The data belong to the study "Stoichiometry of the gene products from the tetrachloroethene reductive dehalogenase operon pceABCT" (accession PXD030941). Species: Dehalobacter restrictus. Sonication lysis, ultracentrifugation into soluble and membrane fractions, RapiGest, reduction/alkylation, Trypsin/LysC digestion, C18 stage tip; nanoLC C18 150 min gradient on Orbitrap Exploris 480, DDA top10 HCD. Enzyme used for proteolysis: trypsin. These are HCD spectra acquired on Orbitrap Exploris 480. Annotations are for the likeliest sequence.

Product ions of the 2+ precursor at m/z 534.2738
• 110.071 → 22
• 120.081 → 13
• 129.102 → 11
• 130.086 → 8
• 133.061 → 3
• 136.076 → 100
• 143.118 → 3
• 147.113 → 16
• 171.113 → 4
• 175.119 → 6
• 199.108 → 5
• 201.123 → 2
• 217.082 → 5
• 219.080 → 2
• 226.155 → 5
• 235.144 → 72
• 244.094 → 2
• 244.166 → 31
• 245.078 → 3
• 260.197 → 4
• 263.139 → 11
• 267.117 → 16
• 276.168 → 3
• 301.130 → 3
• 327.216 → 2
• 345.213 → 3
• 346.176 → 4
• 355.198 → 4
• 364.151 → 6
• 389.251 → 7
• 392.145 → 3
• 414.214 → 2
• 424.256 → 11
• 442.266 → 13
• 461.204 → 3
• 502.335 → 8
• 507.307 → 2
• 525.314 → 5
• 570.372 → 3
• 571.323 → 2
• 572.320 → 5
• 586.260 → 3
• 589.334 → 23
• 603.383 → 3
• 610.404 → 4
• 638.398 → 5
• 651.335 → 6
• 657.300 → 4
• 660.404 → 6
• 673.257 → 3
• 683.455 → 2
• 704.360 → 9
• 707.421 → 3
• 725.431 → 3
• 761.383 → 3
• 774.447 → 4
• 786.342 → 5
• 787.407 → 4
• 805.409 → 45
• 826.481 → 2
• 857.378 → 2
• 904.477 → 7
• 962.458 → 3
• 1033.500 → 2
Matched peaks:
- 136.076: imm. Y
- 235.144: a2
- 805.409: y7
- 244.166: y2
- 589.334: y5
- 147.113: y1
- 120.081: imm. F
- 442.266: y4
- 263.139: b2
- 424.256: y4-H2O
- 129.102: y1-H2O
- 704.360: y6
- 130.086: y1-NH3
- 904.477: y8
- 364.151: int(TDF)
- 226.155: y2-H2O
- 199.108: int(PT)
- 217.082: int(TD)
- 346.176: b3-H2O
- 345.213: y3
- 461.204: b4-H2O
- 201.123: int(VT)
- 571.323: y5-H2O
Peptide: YVTDFPTPK - high
Elemental formula: C51H74N10O15; Calculated monoisotopic mass: 1066.5335 Da; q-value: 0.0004; Source protein: D-3-phosphoglycerate dehydrogenase (GQ588_01340, A0A857DFJ4); Protein positions: 250-258; Order taken from the database: none
Likely co-fragmented peptide: GIRPTLSTNGTLITR, charge 3, m/z 533.98; its peaks: b2 171.113, y1 175.119, y2 276.168, b3 327.216, y3 389.251, y4 502.335, b5 525.314, y5 603.383, b6 638.398, y6 660.404, b7 725.431, y7 774.447, b8 826.481